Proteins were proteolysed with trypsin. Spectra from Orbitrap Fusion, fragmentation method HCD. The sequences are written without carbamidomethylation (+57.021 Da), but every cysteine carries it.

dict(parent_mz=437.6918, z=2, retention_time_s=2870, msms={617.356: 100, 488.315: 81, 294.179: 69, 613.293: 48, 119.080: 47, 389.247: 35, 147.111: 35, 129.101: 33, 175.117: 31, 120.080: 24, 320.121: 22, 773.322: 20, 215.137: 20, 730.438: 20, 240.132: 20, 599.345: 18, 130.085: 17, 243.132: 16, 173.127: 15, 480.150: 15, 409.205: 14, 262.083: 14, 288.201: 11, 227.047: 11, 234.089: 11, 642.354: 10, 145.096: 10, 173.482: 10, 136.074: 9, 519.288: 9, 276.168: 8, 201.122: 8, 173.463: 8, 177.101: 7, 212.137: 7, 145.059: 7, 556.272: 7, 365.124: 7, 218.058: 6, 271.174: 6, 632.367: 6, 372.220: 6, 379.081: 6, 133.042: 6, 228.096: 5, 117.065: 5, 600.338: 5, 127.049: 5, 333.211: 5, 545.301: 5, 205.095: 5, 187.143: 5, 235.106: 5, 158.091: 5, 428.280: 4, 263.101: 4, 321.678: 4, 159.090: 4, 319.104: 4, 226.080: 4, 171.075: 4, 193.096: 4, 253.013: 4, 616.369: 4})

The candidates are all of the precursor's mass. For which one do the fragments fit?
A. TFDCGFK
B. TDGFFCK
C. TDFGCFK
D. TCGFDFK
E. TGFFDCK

D fits best.

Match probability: 99%
Ions assigned: 120.080 = imm(F) | 129.101 = y1-H2O | 130.085 = y1-NH3 | 133.042 = imm(C(cam)) | 147.111 = y1 | 234.089 = a2 | 262.083 = b2 | 276.168 = y2-H2O | 294.179 = y2 | 319.104 = b3 | 320.121 = int(GFD) | 365.124 = int(CGF) | 409.205 = y3 | 480.150 = int(CGFD) | 556.272 = y4 | 613.293 = y5 | 773.322 = y6
Looks chimeric with: GSLEVTLR/2 at m/z 437.75, with 145.059 = b2 | 175.117 = y1 | 288.201 = y2 | 389.247 = y3 | 488.315 = y4 | 617.356 = y5 | 730.438 = y6